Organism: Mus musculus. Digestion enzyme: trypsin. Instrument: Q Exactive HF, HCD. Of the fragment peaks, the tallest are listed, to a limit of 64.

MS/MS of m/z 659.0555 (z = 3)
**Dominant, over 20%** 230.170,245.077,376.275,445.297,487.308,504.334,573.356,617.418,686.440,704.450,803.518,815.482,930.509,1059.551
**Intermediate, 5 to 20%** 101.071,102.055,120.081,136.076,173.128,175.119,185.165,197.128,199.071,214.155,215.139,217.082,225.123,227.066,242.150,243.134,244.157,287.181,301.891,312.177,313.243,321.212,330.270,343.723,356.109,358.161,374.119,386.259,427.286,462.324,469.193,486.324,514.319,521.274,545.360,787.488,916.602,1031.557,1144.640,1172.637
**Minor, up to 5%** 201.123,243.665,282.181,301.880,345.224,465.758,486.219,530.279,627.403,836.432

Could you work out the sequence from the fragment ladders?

The 3+ precursor at m/z 659.0555 corresponds to a neutral mass of 1974.145 Da.

Series: y; read from: C-terminus; start: water plus a proton (19.018):
y1 376.275: +357.257 = K(+229.16)
y2 504.334: +128.059 = Q
y3 617.418: +113.084 = L/I
y4 704.450: +87.032 = S
y5 803.518: +99.068 = V
y6 916.602: +113.084 = L/I
Spacing between the final y ion and MH+: 1058.55 = an unresolved gap

The b series is read from the N-terminus and starts from a proton (1.007):
b2 445.297: +444.290 = a gap that could be K(+229.16) + S
b3 573.356: +128.059 = Q
b4 686.440: +113.084 = L/I
b5 815.482: +129.042 = E
b6 930.509: +115.027 = D
b7 1059.551: +129.042 = E
b8 1172.637: +113.086 = L/I

Sequence with mass gaps: [gap 444.290]QLEDELVSLQK[+229.1629]. L is written for L/I.

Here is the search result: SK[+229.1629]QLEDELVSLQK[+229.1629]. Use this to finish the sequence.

SK[+229.1629] weighs 444.290, for the gap of 444.290.
The peptide's calculated mass is 1974.140 Da.

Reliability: high, 99%
Fragment annotation: immonium Q (101.071); immonium E (102.055); internal SL-CO (173.128); internal SL (201.123); internal QL-CO (214.155); internal LE-CO (215.139); internal ED-CO (217.082); internal LE-H2O (225.123); internal ED-H2O (227.066); cleaved tag (230.170); internal QL (242.150); internal LE (243.134); y2-NH3^2+ (244.157); internal ED (245.077); b3^2+ (287.181); b4^2+ (343.723); internal EDE-H2O (356.109); internal LED (358.161); internal EDE (374.119); y1 (376.275); b2-H2O (427.286); b2 (445.297); b6^2+ (465.758); internal QLED (486.219); y2-H2O (486.324); y2-NH3 (487.308); y2 (504.334); y7-H2O^2+ (514.319); b7-H2O^2+ (521.274); b7^2+ (530.279); a3 (545.360); b3 (573.356); y3 (617.418); b4 (686.440); y4 (704.450); a5 (787.488); y5 (803.518); b5 (815.482); y6 (916.602); b6 (930.509); a7 (1031.557); b7 (1059.551); a8 (1144.640); b8 (1172.637)